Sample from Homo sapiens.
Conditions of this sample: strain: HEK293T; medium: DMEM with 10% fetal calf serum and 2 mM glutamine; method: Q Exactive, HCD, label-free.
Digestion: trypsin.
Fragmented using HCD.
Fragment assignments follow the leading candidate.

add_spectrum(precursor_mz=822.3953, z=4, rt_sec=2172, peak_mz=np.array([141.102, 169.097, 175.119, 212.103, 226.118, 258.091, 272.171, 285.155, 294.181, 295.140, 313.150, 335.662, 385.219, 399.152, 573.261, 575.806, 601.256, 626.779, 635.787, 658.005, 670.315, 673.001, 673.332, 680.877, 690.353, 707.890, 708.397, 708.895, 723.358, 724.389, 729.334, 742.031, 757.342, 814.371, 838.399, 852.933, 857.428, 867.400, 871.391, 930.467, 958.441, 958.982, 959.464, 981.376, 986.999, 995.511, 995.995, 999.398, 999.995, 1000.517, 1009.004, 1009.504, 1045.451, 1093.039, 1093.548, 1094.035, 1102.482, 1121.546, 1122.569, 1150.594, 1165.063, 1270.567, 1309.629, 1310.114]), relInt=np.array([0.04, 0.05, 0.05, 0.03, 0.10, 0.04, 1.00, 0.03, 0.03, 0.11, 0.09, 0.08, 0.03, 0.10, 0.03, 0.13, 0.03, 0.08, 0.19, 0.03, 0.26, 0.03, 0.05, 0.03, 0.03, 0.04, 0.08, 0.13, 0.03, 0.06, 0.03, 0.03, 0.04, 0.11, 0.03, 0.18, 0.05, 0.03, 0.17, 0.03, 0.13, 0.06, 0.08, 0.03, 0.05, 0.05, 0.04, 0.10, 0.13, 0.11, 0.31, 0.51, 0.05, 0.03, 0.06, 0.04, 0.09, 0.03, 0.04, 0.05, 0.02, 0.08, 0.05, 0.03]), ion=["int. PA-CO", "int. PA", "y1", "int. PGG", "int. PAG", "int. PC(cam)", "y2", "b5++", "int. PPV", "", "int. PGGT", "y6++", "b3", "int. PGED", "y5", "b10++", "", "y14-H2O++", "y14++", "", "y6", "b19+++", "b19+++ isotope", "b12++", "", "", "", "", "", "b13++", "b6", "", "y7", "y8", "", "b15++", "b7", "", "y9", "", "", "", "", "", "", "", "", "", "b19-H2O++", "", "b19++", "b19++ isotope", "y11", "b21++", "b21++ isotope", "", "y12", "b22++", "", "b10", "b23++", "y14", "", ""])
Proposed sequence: DRLPSC(cam)KPPVPLSPC(cam)PGGTPAGSSGGSPGEDPR
Probability: 99%
Also possible: none found
Modified residues: carbamidomethylation on C6 and carbamidomethylation on C15; Chemical formula: C137H220N42O48S2; Calculated monoisotopic mass: 3285.5507 Da; Explained intensity: 76%; Protein match: Protein KRBA1 (KRBA1, A5PL33); Taxon: Homo sapiens; Observed mass: 3285.552 Da; Stretches of unproven order: D1-L3, P4-S5, P8-V10, P11-L12, P14-C15, P16-T19, P20-A21, G29-D31